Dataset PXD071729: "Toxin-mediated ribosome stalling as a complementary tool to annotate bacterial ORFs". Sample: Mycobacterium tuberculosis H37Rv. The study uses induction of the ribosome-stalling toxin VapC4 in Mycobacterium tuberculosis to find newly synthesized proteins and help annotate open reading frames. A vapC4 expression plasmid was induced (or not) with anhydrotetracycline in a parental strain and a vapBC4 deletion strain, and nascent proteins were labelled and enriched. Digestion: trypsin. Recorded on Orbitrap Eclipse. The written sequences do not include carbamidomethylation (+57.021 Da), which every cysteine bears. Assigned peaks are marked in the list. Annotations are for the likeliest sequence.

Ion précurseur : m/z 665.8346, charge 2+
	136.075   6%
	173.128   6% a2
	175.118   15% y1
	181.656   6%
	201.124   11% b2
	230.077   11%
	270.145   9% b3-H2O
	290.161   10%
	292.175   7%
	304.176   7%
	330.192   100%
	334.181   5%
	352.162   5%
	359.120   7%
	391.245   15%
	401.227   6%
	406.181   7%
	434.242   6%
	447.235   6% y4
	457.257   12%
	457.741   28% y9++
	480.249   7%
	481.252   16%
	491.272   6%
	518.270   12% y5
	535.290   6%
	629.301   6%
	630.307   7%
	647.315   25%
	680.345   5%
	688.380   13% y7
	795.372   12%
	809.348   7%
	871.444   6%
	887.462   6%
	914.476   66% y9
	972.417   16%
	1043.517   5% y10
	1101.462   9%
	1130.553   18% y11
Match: VTSEPEGLATGNR, 0.99
Error: +1.6 ppm | From protein: Putative glycosyltransferases (pimF, P9WMX5) | Location: 330-342 | Taxon: Mycobacterium tuberculosis